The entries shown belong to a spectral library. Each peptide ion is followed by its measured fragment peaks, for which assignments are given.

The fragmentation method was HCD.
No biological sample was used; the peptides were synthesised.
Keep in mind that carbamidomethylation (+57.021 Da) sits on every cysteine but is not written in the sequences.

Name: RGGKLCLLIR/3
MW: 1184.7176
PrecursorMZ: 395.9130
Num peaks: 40
129.102 58
147.113 21
175.119 39 y1
185.165 13
197.164 9
242.671 47
246.127 18 internal LC-CO
247.663 39 b5-H2O++
256.669 38 b5++
271.150 10 b3
274.122 14 internal LC
280.142 16
288.206 30 y2
322.686 32
336.684 22 b6++
337.706 12 y5++
376.231 16
379.229 49
382.218 13 b4-NH3
387.251 54
390.237 32 precursor-NH3+++
393.227 16 b7++
393.723 9
399.246 77 b4
401.287 100 y3
403.237 9
435.771 29
449.767 14 b8++
484.335 14 a5
500.779 12
512.331 24 b5
514.372 96 y4
515.385 22
548.318 20
549.338 47
577.296 13
662.425 50
674.401 91 y5
677.362 10
787.485 11 y6
ID confidence: very high, 99%

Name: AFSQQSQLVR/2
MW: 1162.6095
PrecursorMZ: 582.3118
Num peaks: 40
120.081 92 imm(F)
175.119 37 y1
181.061 7
191.118 100 a2
198.088 6 internal SQ-H2O
199.071 5
207.113 4 internal FS-CO
216.098 31 internal SQ
219.113 36 b2
233.125 3
235.108 4 internal FS
240.098 5
257.161 5 y2-NH3
274.188 18 y2
288.134 4 b3-H2O
305.161 5
306.144 5 b3
309.119 5
326.146 6 internal SQQ-H2O
327.130 9
329.182 6 internal SQL
344.157 9 internal SQQ
356.709 4 y6-H2O++
370.246 3 y3-NH3
387.272 17 y3
412.224 5
420.738 12 y7-H2O++
432.715 4
498.305 4 y4-NH3
515.331 13 y4
585.338 3 y5-NH3
602.363 56 y5
712.411 6 y6-H2O
713.397 12 y6-NH3
730.422 51 y6
841.455 12 y7-NH3
858.481 16 y7
927.502 4 y8-H2O
928.489 8 y8-NH3
945.513 56 y8
ID confidence: very high, 99%